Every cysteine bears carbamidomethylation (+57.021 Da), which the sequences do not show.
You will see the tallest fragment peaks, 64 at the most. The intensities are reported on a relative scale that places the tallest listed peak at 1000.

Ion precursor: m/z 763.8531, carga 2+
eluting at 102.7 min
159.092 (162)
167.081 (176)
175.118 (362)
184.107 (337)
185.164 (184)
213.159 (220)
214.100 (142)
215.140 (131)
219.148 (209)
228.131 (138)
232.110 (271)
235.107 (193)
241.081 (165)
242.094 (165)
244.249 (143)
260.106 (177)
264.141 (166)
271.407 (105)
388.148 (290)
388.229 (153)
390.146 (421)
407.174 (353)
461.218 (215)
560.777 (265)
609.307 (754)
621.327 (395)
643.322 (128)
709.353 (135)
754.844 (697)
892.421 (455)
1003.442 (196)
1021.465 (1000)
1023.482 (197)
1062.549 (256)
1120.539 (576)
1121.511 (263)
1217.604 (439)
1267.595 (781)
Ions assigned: y1 +R (175.12) | y7 (892.42) | y8 +E (1021.47) | y9 +V (1120.54) | y9++ (560.78) | y10 +F (1267.60) | b2 +QM (260.11) | b3 +F (407.17) | y8-H2O (1003.44) | b2-H2O (242.09) | b3-NH3 (390.15) | a2 (232.11) | parent-H2O++ (754.84)
Candidate: QMFVEQSEEMIR
Assignment confidence: probable, 90%
Could also be: none found
Modified residues: none | Monoisotopic mass: 1525.6905 Da | Precursor error: +0.8 ppm | Intensity explained: 50% | Bonds covered: 5 of 11 | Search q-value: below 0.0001 | Protein: Magnesium transport protein CorA (corA, O67018) | Protein's organism: Aquifex aeolicus | Measured neutral mass: 1525.692 Da

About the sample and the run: Sample origin: Aquifex aeolicus. Sample conditions: strain: VF5; material: cells; medium: SME mineral medium with thiosulfate under H2/CO2; time: late exponential phase; extract: total protein extract (5% SDS), S-Trap digestion. The proteins underwent trypsin digestion. Which instrument and fragmentation? Q Exactive and HCD.